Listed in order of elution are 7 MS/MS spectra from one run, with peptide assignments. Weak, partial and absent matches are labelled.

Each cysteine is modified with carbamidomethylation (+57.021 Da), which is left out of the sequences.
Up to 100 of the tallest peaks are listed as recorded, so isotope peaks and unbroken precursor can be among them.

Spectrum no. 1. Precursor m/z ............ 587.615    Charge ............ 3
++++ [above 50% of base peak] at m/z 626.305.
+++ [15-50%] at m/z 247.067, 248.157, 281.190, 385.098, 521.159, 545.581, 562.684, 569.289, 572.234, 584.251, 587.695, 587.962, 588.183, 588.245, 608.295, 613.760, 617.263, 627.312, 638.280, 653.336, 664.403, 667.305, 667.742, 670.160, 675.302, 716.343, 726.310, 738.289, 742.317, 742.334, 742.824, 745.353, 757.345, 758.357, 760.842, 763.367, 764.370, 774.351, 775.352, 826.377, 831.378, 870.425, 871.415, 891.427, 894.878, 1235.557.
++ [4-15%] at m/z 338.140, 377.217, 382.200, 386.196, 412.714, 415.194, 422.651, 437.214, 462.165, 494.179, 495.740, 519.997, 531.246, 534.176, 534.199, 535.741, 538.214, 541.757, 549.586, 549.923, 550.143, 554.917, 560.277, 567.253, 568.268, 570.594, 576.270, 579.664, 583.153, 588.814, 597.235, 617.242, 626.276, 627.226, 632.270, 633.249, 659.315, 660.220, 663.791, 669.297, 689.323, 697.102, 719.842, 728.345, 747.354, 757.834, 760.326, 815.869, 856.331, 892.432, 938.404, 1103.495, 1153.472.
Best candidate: LKGET[-18.0106]MDLQHGSSFTK - uncertain, 55%; else LKGETMD[-18.0106]LQHGSSFTK - outside chance, 25%; else something unlisted - outside chance, 20%
Ion assignments, taking the likeliest candidate: 626.305 y(6), 763.367 y(7), 745.353 y(7)-H2O, 757.345 b(7), 569.289 y(5), 675.302 b(13)-NH3++, 764.370 y(7) M+1, 617.263 y(11)-NH3++, 281.190 b(3)-H2O, 627.312 y(6) M+1, 667.305 y(12)++, 248.157 y(2), 891.427 y(8), 870.425 b(8), 608.295 y(6)-H2O, 377.217 y(3)-H2O, 549.923 y(15)+++, 437.214 y(8)-H2O++, 892.432 y(8) M+1, 760.326 y(14)++, 560.277 y(10)++, 815.869 y(15)-NH3++, 568.268 b(10)++

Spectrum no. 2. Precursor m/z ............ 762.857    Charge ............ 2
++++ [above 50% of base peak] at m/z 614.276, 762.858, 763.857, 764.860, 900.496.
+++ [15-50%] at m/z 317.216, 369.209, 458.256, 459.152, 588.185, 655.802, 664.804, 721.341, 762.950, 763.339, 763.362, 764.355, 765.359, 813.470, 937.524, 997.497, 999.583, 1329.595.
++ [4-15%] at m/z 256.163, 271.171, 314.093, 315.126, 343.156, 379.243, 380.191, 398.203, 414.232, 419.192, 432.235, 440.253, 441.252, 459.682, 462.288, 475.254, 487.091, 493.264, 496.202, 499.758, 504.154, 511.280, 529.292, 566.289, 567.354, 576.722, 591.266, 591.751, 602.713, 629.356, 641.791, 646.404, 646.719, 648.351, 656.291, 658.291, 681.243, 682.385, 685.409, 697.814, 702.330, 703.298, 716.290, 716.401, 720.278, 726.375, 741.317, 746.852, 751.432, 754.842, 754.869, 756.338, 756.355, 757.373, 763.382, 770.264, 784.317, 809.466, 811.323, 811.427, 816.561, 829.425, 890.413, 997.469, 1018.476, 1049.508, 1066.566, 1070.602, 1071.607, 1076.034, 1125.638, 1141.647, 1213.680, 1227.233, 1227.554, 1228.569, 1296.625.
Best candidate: PMDDEQYALLTTK - favoured, 80%; else something unlisted - outside chance, 20%
Ion assignments: 762.858 precursor++, 763.362 precursor++ M+1, 588.185 b(5), 459.152 b(4), 937.524 y(8), 462.288 y(4), 646.404 y(6), 1296.625 y(11), 1066.566 y(9), 809.466 y(7)

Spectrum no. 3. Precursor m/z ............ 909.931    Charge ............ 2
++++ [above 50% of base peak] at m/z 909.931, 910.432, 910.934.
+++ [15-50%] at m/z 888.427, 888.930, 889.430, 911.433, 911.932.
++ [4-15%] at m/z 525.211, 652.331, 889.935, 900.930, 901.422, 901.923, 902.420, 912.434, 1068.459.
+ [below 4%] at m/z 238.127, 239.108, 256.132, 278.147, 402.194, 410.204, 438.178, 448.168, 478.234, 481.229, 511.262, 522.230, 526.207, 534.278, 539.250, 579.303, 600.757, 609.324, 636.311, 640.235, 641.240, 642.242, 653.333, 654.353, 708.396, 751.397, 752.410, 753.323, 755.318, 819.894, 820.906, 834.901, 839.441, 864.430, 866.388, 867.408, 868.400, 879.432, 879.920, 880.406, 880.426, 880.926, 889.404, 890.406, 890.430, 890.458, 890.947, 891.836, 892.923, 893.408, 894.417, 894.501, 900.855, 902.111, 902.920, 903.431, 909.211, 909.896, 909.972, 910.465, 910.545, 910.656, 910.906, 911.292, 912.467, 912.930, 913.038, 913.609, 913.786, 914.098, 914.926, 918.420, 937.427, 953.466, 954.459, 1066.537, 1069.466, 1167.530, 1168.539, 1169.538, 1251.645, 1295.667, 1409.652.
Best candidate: HTK[+43.0058]EIVSDLIDSCMK - probable, 90%
Ion assignments: 910.432 precursor++ M+1, 909.931 precursor++, 901.422 precursor-NH3++, 902.420 precursor-NH3++ M+2, 901.923 precursor-NH3++ M+1, 525.211 y(4), 900.930 precursor-H2O++, 1068.459 y(9), 652.331 b(5), 640.235 y(5), 902.920 precursor-NH3++ M+3, 953.466 b(8), 1069.466 y(9) M+1, 641.240 y(5) M+1, 866.388 y(7), 410.204 b(3), 653.333 b(5) M+1, 751.397 b(6), 438.178 y(3), 642.242 y(5) M+2, 753.323 y(6), 278.147 y(2), 1409.652 y(12), 1167.530 y(10), 239.108 b(2), 539.250 b(4), 1168.539 y(10) M+1, 1066.537 b(9), 522.230 b(4)-NH3, 1169.538 y(10) M+2, 402.194 int(TK[+43.0058]E)

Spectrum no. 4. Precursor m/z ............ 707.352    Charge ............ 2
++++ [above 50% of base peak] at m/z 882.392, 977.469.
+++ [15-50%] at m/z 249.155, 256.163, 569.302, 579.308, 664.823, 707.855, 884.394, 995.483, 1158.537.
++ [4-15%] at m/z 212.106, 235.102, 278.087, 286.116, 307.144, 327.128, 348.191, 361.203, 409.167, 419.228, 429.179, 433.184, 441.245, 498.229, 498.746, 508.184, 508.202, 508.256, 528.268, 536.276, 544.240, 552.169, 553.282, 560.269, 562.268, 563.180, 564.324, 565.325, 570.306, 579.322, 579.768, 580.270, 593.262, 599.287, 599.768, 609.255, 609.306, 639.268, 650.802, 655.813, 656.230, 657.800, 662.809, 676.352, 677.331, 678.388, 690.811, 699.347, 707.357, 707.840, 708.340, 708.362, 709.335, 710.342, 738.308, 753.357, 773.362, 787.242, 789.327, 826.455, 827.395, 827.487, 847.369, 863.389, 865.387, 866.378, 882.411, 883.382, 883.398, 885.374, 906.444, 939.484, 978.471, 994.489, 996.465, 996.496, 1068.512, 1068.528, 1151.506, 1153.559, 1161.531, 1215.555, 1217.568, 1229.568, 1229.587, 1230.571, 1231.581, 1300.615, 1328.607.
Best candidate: IAAYIQ[-17.0265]SDQFFK - favoured, 70%; else something unlisted - outside chance, 30%
Ion assignments: 882.392 y(7), 977.469 y(8)-H2O, 995.483 y(8), 256.163 b(3), 569.302 y(4), 1158.537 y(9), 441.245 y(3), 348.191 int(AYI), 579.768 y(9)++, 580.270 y(9)++ M+1, 753.357 y(6)-H2O, 419.228 b(4), 1300.615 y(11), 883.398 y(7) M+1, 978.471 y(8)-H2O M+1, 650.802 y(11)++, 433.184 y(7)-NH3++, 827.395 b(8)-H2O, 1229.587 y(10), 570.306 y(4) M+1

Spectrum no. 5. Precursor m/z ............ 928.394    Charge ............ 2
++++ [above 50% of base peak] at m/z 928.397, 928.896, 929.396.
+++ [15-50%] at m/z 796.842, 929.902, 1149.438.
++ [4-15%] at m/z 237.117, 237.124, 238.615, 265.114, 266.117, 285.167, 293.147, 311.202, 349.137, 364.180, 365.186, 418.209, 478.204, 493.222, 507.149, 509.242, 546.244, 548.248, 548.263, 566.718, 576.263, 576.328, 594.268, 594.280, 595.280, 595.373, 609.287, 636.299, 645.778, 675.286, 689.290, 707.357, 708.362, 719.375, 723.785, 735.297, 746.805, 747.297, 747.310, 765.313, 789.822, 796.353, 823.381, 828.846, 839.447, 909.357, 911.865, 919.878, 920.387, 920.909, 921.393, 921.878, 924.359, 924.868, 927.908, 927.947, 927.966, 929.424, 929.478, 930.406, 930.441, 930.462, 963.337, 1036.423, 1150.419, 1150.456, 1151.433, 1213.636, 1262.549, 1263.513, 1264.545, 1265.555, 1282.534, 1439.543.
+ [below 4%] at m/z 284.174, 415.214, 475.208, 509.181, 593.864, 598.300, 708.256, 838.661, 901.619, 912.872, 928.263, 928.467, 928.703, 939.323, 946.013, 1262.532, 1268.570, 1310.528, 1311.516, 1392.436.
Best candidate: TYVTELNNDMEMMHK - secure, 99%
Ion assignments: 928.896 precursor++ M+1, 928.397 precursor++, 929.396 precursor++ M+2, 1149.438 y(9), 929.902 precursor++ M+3, 746.805 y(12)++, 707.357 b(6), 364.180 b(3), 237.124 a(2), 747.310 y(12)++ M+1, 919.878 precursor-NH3++, 566.718 y(9)-NH3++, 576.263 b(5)-H2O, 546.244 y(4), 265.114 b(2), 675.286 y(5), 708.362 b(6) M+1, 365.186 b(3) M+1, 594.280 b(5), 920.387 precursor-NH3++ M+1, 493.222 int(YVTE), 796.353 y(13)++, 415.214 y(3), 1310.528 b(11), 1262.532 y(10), 284.174 y(2)

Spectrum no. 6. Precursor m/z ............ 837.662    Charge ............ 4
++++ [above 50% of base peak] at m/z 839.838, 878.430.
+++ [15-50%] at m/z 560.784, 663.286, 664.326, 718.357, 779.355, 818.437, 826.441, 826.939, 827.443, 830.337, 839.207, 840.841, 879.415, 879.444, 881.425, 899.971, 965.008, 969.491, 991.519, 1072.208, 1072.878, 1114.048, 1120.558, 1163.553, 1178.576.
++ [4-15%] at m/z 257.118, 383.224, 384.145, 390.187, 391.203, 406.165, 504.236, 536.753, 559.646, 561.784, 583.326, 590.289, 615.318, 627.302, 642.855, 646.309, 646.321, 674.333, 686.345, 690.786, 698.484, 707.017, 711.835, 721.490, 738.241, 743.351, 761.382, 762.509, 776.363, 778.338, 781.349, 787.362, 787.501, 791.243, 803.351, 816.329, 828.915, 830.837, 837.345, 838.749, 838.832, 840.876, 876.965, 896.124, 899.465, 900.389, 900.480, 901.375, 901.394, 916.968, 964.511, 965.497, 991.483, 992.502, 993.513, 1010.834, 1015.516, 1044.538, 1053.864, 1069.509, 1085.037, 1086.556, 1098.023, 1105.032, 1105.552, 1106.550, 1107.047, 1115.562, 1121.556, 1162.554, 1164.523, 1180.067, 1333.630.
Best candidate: QDSLSSQNQFGILPLSWDIPELVNM[+15.9949]GQWK at M+1 - uncertain, 50%; else something unlisted - uncertain, 50%
Ion assignments: 878.430 y(7), 779.355 y(6), 991.519 y(8), 1120.558 y(9), 560.784 y(9)++, 390.187 y(6)++, 1121.556 y(9) M+1

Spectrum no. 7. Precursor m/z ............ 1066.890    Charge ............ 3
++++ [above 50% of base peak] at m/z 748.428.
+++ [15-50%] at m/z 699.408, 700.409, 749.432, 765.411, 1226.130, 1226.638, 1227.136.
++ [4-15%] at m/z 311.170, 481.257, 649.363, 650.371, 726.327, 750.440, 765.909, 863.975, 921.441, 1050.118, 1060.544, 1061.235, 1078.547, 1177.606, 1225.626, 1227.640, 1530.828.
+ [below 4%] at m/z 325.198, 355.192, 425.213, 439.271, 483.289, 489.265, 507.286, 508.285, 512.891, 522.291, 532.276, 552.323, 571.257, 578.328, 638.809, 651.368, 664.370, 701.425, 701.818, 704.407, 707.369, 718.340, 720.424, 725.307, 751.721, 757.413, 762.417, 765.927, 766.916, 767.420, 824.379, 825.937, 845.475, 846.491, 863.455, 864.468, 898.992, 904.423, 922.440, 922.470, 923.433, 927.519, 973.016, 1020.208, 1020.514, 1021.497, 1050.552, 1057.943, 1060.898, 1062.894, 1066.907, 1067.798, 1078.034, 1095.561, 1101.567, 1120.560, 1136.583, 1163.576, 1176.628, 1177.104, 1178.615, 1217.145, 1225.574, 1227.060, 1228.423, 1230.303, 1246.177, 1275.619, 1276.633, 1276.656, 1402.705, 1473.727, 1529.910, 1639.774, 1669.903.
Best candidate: no reliable match

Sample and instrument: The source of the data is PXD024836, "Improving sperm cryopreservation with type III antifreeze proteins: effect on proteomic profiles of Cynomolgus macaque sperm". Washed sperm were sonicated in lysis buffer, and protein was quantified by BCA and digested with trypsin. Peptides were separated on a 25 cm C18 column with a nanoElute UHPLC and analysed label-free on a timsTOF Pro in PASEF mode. Recorded for this sample: organism: Macaca fascicularis; material: sperm. Peptides were generated by digestion with trypsin. Mass spectrometer: timsTOF Pro.